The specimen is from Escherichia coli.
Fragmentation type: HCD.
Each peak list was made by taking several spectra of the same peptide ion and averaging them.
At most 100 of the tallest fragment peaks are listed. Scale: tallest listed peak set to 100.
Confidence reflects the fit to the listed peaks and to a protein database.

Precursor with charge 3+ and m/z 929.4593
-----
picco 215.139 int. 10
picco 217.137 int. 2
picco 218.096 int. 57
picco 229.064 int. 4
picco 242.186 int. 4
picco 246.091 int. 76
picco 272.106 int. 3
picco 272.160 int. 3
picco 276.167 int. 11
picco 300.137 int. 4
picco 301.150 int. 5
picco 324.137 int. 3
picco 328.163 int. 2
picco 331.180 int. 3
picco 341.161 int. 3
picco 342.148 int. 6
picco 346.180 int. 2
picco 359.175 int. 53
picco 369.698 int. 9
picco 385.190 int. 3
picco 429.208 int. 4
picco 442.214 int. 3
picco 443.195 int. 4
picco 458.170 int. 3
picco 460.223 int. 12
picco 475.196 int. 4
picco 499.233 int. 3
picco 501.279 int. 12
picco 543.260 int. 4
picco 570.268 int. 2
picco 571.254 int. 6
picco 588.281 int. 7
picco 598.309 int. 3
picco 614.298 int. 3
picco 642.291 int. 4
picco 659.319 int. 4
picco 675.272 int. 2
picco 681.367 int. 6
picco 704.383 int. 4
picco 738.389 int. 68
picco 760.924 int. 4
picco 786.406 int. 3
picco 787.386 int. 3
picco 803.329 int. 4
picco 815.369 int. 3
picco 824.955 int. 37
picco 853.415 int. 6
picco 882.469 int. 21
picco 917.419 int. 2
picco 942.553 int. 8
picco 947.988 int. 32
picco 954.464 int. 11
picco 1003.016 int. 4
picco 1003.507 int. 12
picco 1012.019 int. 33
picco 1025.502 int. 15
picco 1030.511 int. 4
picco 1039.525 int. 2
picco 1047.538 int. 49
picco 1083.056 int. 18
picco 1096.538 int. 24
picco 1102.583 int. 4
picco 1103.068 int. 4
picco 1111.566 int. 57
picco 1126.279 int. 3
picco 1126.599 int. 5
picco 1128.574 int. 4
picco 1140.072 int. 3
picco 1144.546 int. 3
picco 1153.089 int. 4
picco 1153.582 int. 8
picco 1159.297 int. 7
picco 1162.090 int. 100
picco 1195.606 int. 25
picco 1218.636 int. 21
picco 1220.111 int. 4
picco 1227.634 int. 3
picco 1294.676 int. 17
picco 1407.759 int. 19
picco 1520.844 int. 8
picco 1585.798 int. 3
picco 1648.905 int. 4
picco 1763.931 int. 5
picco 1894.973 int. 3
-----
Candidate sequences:
- NMITGAAQM[Carbamidomethyl]DGAILVVAATDGPMPQTR 0.50
- NMITGAAQMDGAILVVAATDGPM[Carbamidomethyl]PQTR 0.30
- NMITGAAQMD[Carbamidomethyl]GAILVVAATDGPMPQTR 0.05
- anything else 0.15
Localization is not certain.
Ions assigned for the leading candidate: 246.091 is b2, 218.096 is a2, 359.175 is b3, 501.279 is y4, 460.223 is b4, 276.167 is y2, 588.281 is b6, 571.254 is b6-NH3, 342.148 is b3-NH3, 301.150 is int(TGAA), 659.319 is b7, 229.064 is b2-NH3, 642.291 is b7-NH3, 443.195 is b4-NH3, 385.190 is y7-NH3(2+), 442.214 is b4-H2O, 341.161 is b3-H2O, 331.180 is a3, 1144.546 is y11, 499.233 is b5-H2O, 272.160 is int(ITG), 570.268 is b6-H2O, 328.163 is int(GAAQ), 346.180 is int(MIT)